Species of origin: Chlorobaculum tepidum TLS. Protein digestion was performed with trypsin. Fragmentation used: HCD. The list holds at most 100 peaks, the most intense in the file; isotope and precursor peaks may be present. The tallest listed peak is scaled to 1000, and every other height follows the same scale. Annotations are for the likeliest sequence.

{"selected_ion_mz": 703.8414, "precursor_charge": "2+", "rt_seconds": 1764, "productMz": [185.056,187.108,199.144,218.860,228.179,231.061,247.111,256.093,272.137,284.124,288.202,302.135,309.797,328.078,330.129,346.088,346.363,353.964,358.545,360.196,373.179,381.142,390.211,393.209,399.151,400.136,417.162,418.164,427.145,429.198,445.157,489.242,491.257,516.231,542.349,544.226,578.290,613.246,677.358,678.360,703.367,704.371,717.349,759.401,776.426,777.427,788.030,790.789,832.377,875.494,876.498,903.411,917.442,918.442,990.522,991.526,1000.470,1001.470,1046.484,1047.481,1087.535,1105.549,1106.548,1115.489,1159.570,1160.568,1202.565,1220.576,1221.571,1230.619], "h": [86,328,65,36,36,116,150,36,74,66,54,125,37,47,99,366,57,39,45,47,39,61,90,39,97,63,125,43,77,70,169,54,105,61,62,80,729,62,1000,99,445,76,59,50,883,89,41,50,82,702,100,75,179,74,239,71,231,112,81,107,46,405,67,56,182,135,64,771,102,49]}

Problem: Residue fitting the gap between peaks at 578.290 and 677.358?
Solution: The spacing of 99.068 matches valine (V), whose residue mass is 99.068.

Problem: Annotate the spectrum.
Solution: 390.211 (y3) | 491.257 (y4) | 578.290 (y5) | 677.358 (y6) | 776.426 (y7) | 875.494 (y8) | 990.522 (y9) | 1105.549 (y10) | 1220.576 (y11) | 187.108 (b2) | 302.135 (b3) | 417.162 (b4) | 272.137 (y2-NH3) | 373.179 (y3-NH3) | 759.401 (y7-NH3) | 1087.535 (y10-H2O) | 1202.565 (y11-H2O) | 284.124 (b3-H2O) | 399.151 (b4-H2O) | 400.136 (b4-NH3) | 613.246 (b6-H2O) | 199.144 (internal VV) | 231.061 (internal DN[Deamidated]) | 330.129 (internal VDN[Deamidated]) | 346.088 (internal DN[Deamidated]D) | 429.198 (internal N[Deamidated]DVV) | 445.157 (internal VDN[Deamidated]D) | 418.164 (b4 isotope) | 678.360 (y6 isotope) | 777.427 (y7 isotope) | 876.498 (y8 isotope) | 991.526 (y9 isotope) | 1106.548 (y10 isotope) | 1221.571 (y11 isotope)

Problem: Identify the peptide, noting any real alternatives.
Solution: SVDN[Deamidated]DVVVSTTNR
Match confidence: near certain, 99%

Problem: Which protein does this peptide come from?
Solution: 3-isopropylmalate dehydratase, large subunit, putative (CT0614, Q8KER8), residues 382 to 394.

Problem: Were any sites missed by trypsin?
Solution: No, none.

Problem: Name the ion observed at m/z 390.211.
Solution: The ion observed at m/z 390.211 is y3. It represents the last 3 residues (TNR), charge 1+.

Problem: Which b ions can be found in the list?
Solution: b2, b3 and b4.